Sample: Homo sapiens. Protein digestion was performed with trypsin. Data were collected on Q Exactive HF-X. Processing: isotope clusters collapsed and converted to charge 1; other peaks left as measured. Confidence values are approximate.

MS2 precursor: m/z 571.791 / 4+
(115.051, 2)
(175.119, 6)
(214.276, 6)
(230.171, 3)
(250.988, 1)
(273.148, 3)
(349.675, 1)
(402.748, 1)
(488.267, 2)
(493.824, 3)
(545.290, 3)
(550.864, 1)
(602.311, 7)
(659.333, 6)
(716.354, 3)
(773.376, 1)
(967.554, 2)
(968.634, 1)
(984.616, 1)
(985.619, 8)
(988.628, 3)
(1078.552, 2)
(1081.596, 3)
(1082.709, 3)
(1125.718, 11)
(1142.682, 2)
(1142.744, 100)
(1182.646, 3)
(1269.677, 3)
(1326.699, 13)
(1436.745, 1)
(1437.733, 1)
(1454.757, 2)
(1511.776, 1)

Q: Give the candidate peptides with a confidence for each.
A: [TMT6plex]-GSGGGGGGGGQGSTNYGK[TMT6plex]SQR [confident]

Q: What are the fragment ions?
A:
- y1, 175.119
- whole tag, 230.171
- y5++, 402.748
- b4, 488.267
- b5, 545.290
- b6, 602.311
- b7, 659.333
- b8, 716.354
- b9, 773.376
- y6, 967.554
- y7, 1081.596
- y8, 1182.646
- y9, 1269.677
- y10, 1326.699
- y11-H2O, 1436.745
- y11-NH3, 1437.733
- y11, 1454.757
- y12, 1511.776

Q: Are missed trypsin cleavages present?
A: The number of missed sites is 1: after K18.

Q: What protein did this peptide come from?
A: Isoform 3 of Heterogeneous nuclear ribonucleoprotein A/B (HNRNPAB, Q99729-3), residues 254 to 274.